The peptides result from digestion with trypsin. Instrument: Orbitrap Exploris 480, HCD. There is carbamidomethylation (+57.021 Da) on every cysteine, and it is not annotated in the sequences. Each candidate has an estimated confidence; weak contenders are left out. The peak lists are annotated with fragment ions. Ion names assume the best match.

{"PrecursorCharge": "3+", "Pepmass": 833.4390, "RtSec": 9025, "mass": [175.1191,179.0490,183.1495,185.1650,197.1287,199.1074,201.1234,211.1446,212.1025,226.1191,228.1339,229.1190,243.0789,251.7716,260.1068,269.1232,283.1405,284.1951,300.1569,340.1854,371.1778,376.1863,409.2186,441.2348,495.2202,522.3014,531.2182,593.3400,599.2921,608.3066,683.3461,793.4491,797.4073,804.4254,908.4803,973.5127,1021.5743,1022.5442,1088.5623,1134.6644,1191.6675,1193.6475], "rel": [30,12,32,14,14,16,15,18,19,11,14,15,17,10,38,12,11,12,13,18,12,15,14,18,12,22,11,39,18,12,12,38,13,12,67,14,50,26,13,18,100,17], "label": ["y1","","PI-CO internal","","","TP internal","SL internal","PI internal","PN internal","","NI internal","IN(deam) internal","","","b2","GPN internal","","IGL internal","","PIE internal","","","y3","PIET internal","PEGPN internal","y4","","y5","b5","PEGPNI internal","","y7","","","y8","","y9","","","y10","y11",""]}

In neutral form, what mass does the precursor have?
2497.295 Da, obtained as 3 × (m/z − 1.00728).

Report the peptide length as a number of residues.
Residue count: 23.

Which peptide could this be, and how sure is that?
VCPIETPEGPNIGLIN(deam)SLALYAR [firm]

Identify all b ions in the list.
b2 and b5.